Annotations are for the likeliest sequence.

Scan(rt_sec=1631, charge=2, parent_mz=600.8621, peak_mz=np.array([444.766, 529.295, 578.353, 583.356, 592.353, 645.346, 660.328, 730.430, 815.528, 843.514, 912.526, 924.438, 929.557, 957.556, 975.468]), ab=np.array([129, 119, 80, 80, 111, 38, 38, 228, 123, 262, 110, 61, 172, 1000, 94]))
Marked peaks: 583.356 b5; 592.353 p-NH3++; 730.430 b6; 843.514 b7; 929.557 a8; 957.556 b8
Top candidate: IRELAFLNPK
Assignment confidence: fairly high, 90%
Runners-up: none found
Theoretical neutral mass: 1199.7026 Da
Mass error: +5.8 ppm
Bonds covered: 4 of 9
Observed mass: 1199.710 Da
Residues the ladder does not order: I1-A5, P9-K10

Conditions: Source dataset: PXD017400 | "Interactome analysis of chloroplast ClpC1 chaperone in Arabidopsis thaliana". The sample was taken from Arabidopsis thaliana. Strep-Tactin XT affinity purification, SDS-PAGE, 6 gel slices per lane, in-gel trypsin digestion, nanoLC C18 100 min gradient, Q Exactive data-dependent MS/MS. Experimental condition: material: rosette leaf, StrepTactin affinity eluate. Peptides were produced with trypsin as the protease. Spectrometer: Q Exactive.